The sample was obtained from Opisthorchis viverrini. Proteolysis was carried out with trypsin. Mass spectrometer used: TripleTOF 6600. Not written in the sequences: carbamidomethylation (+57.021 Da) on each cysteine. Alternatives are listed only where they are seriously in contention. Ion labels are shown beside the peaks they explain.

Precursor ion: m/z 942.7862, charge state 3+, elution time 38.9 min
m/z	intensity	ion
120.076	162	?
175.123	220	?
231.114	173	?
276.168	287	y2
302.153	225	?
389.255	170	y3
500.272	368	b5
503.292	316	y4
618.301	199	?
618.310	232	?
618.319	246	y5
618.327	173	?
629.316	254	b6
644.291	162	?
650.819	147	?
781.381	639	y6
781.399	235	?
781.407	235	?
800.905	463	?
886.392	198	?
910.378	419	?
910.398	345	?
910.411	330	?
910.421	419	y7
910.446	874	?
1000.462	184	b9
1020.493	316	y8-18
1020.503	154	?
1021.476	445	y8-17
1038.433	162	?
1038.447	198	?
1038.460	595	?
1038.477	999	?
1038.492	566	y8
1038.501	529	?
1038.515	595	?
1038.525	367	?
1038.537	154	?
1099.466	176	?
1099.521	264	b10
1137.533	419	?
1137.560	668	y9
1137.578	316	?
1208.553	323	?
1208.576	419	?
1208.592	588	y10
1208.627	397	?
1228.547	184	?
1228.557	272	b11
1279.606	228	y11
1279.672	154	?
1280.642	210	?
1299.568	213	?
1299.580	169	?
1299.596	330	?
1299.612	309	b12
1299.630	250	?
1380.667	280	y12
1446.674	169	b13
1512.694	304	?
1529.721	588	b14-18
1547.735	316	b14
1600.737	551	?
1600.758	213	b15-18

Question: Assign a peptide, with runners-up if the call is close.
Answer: LSDALEQENVEAFTAAVQEYDNITR
Posterior probability: 0.99

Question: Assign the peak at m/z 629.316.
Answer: The ion b6 accounts for m/z 629.316: the first 6 residues (LSDALE), charge 1+.

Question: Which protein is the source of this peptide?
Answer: Aromatic-di-Alanine repeat protein (X801_06393, A0A1S8WTE6), residues 254 to 278 (other genes whose proteins hold it: 2).

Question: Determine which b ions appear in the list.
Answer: b5, b6, b9, b10, b11, b12, b13 and b14.